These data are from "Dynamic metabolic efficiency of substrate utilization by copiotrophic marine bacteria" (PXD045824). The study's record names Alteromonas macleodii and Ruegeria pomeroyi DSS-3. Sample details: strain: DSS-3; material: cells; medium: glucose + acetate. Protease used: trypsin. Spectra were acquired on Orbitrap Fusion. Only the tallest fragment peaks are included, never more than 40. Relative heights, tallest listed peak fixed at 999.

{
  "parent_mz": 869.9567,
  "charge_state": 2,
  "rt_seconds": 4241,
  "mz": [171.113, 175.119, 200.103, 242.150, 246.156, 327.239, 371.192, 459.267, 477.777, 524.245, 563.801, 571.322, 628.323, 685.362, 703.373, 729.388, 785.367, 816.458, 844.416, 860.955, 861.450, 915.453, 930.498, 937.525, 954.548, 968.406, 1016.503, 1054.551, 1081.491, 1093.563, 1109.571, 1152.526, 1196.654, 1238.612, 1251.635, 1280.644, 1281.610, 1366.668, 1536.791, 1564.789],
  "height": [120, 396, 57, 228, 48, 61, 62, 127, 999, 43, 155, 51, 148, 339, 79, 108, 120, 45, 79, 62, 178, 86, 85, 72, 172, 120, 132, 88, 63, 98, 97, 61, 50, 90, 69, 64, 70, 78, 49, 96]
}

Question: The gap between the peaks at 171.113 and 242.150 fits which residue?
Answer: The gap equals 71.037 and corresponds to alanine (A), which has a residue mass of 71.037.

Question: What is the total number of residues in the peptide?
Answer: Peptide length = 16 residues.

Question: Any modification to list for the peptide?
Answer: No, none to report.

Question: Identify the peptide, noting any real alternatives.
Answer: {"IGALEEGDLRPENVAR": "high"}

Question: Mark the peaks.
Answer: b2 (171.11); y1 (175.12); b3 (242.15); y2 (246.16); internal-GALE (371.19); y4 (459.27); y8 2+ (477.78); y10 2+ (563.80); y11 2+ (628.32); y6 (685.36); b8 (785.37); parent-H2O 2+ (860.96); parent-NH3 2+ (861.45); y8-NH3 (937.53); y8 (954.55); b10 (1054.55); y10-NH3 (1109.57); y11-NH3 (1238.61); b12 (1280.64); y12-H2O (1366.67); a15 (1536.79); b15 (1564.79)
Probably co-isolated: MNEDGTYNLTEVQAR/2 at m/z 870.89, with y6 (703.37); y7 (816.46); y8 (930.50); y9 (1093.56); y11 (1251.64)